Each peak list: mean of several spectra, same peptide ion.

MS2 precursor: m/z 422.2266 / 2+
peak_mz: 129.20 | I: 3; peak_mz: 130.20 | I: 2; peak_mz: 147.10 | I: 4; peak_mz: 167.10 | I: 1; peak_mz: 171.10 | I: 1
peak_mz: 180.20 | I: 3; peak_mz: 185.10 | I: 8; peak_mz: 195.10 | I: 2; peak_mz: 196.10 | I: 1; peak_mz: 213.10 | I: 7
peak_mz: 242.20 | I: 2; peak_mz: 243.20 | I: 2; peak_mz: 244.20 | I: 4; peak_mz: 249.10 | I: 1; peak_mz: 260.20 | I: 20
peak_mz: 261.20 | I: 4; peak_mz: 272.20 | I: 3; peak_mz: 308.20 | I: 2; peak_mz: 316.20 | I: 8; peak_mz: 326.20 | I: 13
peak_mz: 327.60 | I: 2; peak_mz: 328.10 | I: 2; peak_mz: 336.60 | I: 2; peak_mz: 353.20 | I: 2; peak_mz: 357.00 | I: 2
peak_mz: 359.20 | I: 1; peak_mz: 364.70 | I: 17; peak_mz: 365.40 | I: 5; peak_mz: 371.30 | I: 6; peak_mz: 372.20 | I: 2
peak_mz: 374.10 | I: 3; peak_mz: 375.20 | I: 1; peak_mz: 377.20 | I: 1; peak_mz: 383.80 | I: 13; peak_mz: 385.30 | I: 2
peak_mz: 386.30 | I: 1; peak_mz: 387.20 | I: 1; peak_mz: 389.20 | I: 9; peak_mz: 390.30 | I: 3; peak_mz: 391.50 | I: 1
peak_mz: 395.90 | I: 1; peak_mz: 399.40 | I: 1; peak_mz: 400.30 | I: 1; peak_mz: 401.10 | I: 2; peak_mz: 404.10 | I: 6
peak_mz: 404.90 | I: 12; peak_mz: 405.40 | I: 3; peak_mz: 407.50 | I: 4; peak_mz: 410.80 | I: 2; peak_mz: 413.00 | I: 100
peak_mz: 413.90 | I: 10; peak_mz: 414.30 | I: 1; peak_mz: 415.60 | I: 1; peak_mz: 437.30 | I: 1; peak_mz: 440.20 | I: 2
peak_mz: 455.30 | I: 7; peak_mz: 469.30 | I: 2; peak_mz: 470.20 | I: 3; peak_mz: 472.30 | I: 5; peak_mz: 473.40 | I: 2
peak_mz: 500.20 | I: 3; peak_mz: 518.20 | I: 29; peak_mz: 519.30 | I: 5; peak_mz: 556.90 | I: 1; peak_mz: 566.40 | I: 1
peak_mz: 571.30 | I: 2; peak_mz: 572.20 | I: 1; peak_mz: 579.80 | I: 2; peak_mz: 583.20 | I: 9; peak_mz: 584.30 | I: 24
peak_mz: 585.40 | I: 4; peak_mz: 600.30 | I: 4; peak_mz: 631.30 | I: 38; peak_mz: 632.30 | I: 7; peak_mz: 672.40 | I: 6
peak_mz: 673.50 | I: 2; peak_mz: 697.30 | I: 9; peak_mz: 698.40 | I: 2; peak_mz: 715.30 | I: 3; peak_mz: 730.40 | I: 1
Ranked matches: {"DPLEEIK": "99%"}
PTMs: none
Monoisotopic mass: 842.4385 Da
Intensity explained: 68%
Cleavages seen: 6 of 6
Assignments: 129.20 [y1-H2O]; 147.10 [y1]; 185.10 [a2]; 213.10 [b2]; 242.20 [y2-H2O]; 260.20 [y2]; 308.20 [b3-H2O]; 316.20 [y5++]; 326.20 [b3]; 364.70 [y6++]; 371.30 [y3-H2O]; 389.20 [y3]; 390.30 [y3 isotope]; 413.00 [parent-H2O++]; 455.30 [b4]; 500.20 [y4-H2O]; 518.20 [y4]; 519.30 [y4 isotope]; 584.30 [b5]; 585.40 [b5 isotope]; 631.30 [y5]; 632.30 [y5 isotope]; 697.30 [b6]; 698.40 [b6 isotope]

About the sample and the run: Species: Schizosaccharomyces pombe. Fragmentation | CID. Fragment masses are of low resolution, good to about 0.5 m/z.